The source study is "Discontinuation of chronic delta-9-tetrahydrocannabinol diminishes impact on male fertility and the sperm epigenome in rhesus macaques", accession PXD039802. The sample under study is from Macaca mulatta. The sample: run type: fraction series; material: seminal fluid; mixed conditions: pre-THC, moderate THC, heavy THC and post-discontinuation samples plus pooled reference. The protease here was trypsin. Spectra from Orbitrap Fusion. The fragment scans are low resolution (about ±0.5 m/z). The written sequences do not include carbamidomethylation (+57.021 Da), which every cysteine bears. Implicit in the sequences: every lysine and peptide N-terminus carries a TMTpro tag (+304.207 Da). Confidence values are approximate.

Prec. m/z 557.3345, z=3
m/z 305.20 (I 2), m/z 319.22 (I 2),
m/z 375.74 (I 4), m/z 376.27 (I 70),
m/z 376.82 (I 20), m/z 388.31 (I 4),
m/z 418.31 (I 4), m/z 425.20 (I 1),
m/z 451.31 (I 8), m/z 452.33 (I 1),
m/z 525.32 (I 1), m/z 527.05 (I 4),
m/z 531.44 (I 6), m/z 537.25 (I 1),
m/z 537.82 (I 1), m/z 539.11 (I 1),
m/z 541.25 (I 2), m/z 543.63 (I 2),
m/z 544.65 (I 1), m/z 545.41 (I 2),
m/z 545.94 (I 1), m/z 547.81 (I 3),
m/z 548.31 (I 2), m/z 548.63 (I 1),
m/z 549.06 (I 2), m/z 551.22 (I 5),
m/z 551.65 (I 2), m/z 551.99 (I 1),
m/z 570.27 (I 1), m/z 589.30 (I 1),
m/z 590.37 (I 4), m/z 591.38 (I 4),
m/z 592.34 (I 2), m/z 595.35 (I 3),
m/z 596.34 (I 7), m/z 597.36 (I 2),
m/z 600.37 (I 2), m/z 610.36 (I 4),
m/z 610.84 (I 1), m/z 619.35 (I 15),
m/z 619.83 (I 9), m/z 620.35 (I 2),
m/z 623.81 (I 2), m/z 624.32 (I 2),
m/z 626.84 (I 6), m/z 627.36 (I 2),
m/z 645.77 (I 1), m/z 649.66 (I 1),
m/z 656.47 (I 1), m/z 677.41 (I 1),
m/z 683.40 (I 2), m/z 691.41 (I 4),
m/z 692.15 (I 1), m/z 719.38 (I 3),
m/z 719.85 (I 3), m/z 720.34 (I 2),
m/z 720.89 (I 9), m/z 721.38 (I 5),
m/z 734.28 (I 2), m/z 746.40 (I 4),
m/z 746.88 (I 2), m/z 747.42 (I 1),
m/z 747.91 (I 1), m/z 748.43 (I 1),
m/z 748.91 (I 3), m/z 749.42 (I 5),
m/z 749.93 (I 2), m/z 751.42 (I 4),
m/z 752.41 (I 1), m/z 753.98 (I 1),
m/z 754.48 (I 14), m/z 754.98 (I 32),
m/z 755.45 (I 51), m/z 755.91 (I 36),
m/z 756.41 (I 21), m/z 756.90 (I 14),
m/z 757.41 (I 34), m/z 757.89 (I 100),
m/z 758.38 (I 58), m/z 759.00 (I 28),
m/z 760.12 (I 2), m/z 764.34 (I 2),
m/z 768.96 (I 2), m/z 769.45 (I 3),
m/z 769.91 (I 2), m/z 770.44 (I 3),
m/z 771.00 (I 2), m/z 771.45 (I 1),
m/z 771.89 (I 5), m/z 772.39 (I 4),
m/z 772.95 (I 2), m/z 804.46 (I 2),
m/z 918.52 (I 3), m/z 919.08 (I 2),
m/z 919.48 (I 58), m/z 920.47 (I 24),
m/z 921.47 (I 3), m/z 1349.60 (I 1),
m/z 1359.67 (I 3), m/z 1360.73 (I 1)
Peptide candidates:
#1 LLCLDGSRK	0.99
Formula: C60[13C]14H130N16[15N]4O20S
Calculated mass: 1668.9842 Da
Error: -1.5 ppm
Share of listed intensity explained: 23%
Bond coverage: 5 of 8
Annotation: y4 751.42, y4++ 376.27, y8++ 626.84, b1 418.31, b2 531.44, b3 691.41, b5 919.48, b8++ 610.36, y2-NH3 590.37, y4 iso1 752.41, b5 iso1 920.47